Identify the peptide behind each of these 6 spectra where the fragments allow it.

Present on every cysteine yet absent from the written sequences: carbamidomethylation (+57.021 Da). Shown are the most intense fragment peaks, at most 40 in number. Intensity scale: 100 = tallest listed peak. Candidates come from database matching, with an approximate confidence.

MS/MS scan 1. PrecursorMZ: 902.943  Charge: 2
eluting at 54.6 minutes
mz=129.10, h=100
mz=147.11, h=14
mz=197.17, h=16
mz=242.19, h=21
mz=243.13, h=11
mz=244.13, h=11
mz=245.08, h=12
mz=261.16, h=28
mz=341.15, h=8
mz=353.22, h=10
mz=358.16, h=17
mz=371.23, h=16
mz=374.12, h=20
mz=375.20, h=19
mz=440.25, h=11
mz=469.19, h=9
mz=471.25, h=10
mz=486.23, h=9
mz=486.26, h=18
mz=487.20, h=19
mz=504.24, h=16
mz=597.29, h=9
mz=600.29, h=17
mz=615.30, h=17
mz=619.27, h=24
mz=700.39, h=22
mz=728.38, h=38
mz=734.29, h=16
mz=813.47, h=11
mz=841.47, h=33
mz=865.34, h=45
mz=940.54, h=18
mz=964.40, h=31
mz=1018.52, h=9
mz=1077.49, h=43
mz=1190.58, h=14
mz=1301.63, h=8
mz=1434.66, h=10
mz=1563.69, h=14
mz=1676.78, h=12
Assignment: KLEDEILVMDDQ[Deamidated]NNK
Certainty: 0.80
Other candidates: KLEDEILVMDDQN[Deamidated]NK, 0.05
Protein match: Myosin-11 (MYH11, P35749)
Assigned peaks, assuming the first: y1 147.11, y2 261.16, y3 375.20, y4 504.24, y5 619.27, y6 734.29, y7 865.34, y8 964.40, y9 1077.49, y10 1190.58, y12 1434.66, y13 1563.69, y14 1676.78, b2 242.19, b3 371.23, b4 486.26, b5 615.30, b6 728.38, b7 841.47, b8 940.54, b11 1301.63, y1-H2O 129.10, y2-NH3 244.13, y4-H2O 486.23, b3-H2O 353.22, b5-H2O 597.29, a6 700.39, a7 813.47, internal-LE 243.13, internal-ED 245.08, internal-LED 358.16, internal-EDE 374.12, internal-DEIL 471.25, internal-LEDE 487.20

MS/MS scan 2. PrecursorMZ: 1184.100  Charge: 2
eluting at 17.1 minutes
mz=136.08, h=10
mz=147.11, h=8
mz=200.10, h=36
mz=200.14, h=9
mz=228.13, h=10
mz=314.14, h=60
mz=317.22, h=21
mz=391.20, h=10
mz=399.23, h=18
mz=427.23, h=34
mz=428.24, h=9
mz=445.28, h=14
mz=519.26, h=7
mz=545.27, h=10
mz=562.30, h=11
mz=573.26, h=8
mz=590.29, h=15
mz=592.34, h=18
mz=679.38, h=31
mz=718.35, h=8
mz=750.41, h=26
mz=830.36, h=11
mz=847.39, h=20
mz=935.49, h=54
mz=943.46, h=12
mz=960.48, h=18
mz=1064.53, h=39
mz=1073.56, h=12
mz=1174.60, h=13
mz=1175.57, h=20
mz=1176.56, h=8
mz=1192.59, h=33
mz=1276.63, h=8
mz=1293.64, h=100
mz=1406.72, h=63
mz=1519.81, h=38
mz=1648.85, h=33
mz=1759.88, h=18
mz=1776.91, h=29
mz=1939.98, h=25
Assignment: AQNLYQELLTQEGQASFQGLK picked at isotope +1
Certainty: 0.90
Backbone bonds with an ion: 17 of 20
Protein match: Apolipoprotein B-100 (APOB, P04114)
Order not fixed by the main ion series: A1-Q2, G13-Q14, G19-L20
Assigned peaks: y1 147.11, y3 317.22, y4 445.28, y5 592.34, y6 679.38, y7 750.41, y9 935.49, y10 1064.53, y11 1192.59, y12 1293.64, y13 1406.72, y14 1519.81, y15 1648.85, y16 1776.91, y17 1939.98, b2 200.10, b3 314.14, b4 427.23, b5 590.29, b6 718.35, b7 847.39, b8 960.48, b9 1073.56, y11-NH3 1175.57, y16-NH3 1759.88, b5-NH3 573.26, b7-NH3 830.36, b8-NH3 943.46, a4 399.23, a5 562.30, internal-NL-CO 200.14, internal-NL 228.13, internal-NLY 391.20, internal-QNLY 519.26, immonium Y 136.08

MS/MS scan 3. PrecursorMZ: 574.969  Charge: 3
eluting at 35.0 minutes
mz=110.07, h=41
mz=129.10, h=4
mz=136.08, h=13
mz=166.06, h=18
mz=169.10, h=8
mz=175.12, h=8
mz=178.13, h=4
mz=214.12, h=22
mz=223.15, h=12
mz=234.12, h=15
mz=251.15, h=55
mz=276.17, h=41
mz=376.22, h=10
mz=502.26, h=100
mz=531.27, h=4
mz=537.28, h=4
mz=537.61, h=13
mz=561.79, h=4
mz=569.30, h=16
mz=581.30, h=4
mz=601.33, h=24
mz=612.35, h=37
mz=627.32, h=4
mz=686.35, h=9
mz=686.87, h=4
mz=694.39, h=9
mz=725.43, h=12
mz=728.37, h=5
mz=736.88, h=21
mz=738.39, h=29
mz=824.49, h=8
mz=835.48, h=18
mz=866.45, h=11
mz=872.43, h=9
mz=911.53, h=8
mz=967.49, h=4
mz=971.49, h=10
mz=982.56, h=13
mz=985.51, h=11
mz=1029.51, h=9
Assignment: LHTTQLYQHVPETR
Certainty: 0.99
Backbone bonds with an ion: 11 of 13
Protein match: Histone deacetylase 11 (HDAC11, Q96DB2)
Order not fixed by the main ion series: T4-Q5, P11-E12
Assigned peaks: y1 175.12, y2 276.17, y4 502.26, y5 601.33, y6 738.39, y7 866.45, y8 1029.51, y11^2 686.35, y12^2 736.88, y13^3 537.28, b2 251.15, b5 581.30, b6 694.39, b8 985.51, b9^2 561.79, y10-NH3^2 627.32, y12-NH3^2 728.37, b8-H2O 967.49, a2 223.15, prec-NH3^3 569.30, immonium H 110.07, immonium Y 136.08

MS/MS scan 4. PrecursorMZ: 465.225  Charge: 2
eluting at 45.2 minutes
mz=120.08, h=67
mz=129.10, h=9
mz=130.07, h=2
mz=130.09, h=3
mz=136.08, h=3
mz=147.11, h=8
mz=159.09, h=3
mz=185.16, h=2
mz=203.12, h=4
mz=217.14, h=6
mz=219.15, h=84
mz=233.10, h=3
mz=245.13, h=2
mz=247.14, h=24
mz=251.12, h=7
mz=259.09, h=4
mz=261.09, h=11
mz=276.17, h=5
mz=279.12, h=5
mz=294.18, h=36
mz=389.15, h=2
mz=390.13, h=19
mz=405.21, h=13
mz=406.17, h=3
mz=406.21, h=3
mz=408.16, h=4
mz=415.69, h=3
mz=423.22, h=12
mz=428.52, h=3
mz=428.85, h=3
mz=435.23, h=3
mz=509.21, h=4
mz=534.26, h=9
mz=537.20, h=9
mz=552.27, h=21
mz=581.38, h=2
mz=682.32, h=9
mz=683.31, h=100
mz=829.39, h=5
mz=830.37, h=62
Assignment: VFMQ[Deamidated]EFK
Certainty: 0.99
Backbone bonds with an ion: 6 of 6
Protein match: Actin-related protein 2/3 complex subunit 2 (ARPC2, O15144)
Order not fixed by the main ion series: none
Assigned peaks: y1 147.11, y2 294.18, y3 423.22, y4 552.27, y5 683.31, y6 830.37, y6^2 415.69, b2 247.14, y1-H2O 129.10, y1-NH3 130.09, y2-H2O 276.17, y3-H2O 405.21, y4-H2O 534.26, a2 219.15, internal-MQ[Deamidated]-CO 233.10, internal-FM-CO 251.12, internal-Q[Deamidated]E 259.09, internal-MQ[Deamidated] 261.09, internal-FM 279.12, internal-MQ[Deamidated]E 390.13, internal-FMQ[Deamidated] 408.16, internal-FMQ[Deamidated]E 537.20, immonium F 120.08

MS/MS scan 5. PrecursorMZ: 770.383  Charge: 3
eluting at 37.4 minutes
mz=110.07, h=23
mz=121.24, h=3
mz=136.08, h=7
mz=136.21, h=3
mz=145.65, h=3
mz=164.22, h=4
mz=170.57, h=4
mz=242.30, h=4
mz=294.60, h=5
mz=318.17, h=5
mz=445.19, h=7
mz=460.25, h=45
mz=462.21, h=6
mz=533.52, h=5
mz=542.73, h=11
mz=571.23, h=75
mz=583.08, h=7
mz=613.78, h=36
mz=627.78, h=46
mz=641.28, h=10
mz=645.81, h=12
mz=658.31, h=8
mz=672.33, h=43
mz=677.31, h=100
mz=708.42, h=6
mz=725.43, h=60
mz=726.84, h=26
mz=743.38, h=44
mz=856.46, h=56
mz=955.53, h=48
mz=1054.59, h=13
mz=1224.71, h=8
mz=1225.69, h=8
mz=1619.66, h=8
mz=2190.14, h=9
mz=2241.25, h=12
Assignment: SGYHQSASEHGLVVIAPDTSPR picked at isotope +1
Certainty: 0.90
Backbone bonds with an ion: 9 of 21
Protein match: S-formylglutathione hydrolase (ESD, P10768)
Order not fixed by the main ion series: S1-H4, Q5-H10, P17-D18, T19-R22
Assigned peaks: y4 460.25, y6 672.33, y7 743.38, y8 856.46, y9 955.53, y10 1054.59, y12 1224.71, b4 445.19, b10^2 542.73, b11^2 571.23, b12^2 627.78, b13^2 677.31, b14^2 726.84, immonium H 110.07, immonium Y 136.08

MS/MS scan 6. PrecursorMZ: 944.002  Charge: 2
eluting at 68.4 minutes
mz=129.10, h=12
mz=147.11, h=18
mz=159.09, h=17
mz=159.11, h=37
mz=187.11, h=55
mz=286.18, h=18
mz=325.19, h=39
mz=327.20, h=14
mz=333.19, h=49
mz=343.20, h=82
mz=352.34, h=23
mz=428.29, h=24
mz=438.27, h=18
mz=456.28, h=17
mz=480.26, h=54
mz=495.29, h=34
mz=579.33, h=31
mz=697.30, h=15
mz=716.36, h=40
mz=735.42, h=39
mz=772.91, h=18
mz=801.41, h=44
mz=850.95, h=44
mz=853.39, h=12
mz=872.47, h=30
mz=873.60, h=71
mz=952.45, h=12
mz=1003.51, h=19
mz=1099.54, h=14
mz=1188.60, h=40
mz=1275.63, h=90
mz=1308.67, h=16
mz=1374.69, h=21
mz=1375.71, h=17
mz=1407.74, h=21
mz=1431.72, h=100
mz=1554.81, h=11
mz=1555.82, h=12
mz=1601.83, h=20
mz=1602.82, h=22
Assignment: SVVGIGVSGQMHGVVFWK
Certainty: 0.99
Backbone bonds with an ion: 14 of 17
Protein match: Sedoheptulokinase (SHPK, Q9UHJ6)
Order not fixed by the main ion series: S1-V2, G9-Q10, G13-V14
Assigned peaks: y1 147.11, y2 333.19, y3 480.26, y4 579.33, y6 735.42, y7 872.47, y8 1003.51, y10 1188.60, y11 1275.63, y12 1374.69, y13 1431.72, y13^2 716.36, y14^2 772.91, y15 1601.83, y15^2 801.41, y16^2 850.95, b2 187.11, b3 286.18, b4 343.20, b5 456.28, b14 1308.67, b15 1407.74, b16 1554.81, y1-H2O 129.10, b4-H2O 325.19, b5-H2O 438.27, b6-H2O 495.29, a2 159.11, a5 428.29, internal-VGIG 327.20, immonium W 159.09, b16+i 1555.82, y15+i 1602.82

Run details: Sample: Homo sapiens. Enzyme used for proteolysis: trypsin. These are HCD spectra.